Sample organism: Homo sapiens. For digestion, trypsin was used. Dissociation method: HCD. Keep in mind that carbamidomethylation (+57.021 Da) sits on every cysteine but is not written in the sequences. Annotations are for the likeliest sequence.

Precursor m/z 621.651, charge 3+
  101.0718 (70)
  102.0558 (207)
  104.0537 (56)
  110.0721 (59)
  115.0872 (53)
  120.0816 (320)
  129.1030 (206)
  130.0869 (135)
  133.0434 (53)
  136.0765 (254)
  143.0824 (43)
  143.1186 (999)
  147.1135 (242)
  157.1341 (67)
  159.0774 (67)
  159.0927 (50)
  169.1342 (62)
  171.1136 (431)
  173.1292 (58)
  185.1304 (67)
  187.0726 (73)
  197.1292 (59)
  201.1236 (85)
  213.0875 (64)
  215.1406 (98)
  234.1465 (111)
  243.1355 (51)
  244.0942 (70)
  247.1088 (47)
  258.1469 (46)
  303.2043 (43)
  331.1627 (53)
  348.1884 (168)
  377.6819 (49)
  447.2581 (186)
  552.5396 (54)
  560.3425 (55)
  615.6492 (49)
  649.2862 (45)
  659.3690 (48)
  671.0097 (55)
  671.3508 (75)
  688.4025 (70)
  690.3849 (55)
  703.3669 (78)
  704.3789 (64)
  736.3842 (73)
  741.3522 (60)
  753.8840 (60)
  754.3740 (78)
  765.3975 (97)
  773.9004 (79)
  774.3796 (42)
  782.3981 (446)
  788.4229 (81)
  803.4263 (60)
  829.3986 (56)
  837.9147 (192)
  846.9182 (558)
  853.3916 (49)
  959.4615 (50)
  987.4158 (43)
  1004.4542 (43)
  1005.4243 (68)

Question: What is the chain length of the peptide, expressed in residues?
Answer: It contains 17 residues.

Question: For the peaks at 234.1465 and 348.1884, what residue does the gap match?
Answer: The gap comes to 114.0419. The residue that fits is asparagine (N), residue mass 114.0429.

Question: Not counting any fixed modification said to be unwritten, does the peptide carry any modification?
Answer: No, nothing to report.

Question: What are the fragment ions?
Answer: y1 +K at 147.1135, y2 +S at 234.1465, y3 +N at 348.1884, y4 +V at 447.2581, y5 +I at 560.3425, y6 +Q at 688.4025, y7 +D at 803.4263, y12(2+) at 703.3669, y13(2+) +T at 753.8840, y14(2+) +G at 782.3981, y15(2+) +E at 846.9182, b2 +GL at 171.1136, y1-H2O at 129.1030, y1-NH3 at 130.0869, y3-NH3 at 331.1627, y15-H2O(2+) at 837.9147, a2 at 143.1186, parent-H2O(3+) at 615.6492, int GT at 159.0774, int EG at 187.0726, int TI-H2O at 197.1292, int TI at 215.1406, int LE at 243.1355, int DQ at 244.0942, Imm-Q at 101.0718, Imm-E at 102.0558, Imm-M at 104.0537

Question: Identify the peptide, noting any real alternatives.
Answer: GLEGTIRSDMDQIVNSK
Match probability: 0.99
Competing matches: none in contention

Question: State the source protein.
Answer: Protein Niban 1 (NIBAN1, Q9BZQ8), residues 304 to 320.

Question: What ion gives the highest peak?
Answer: The ion at m/z 143.1186 is a2, corresponding to the first 2 residues (GL), charge 1+, minus CO.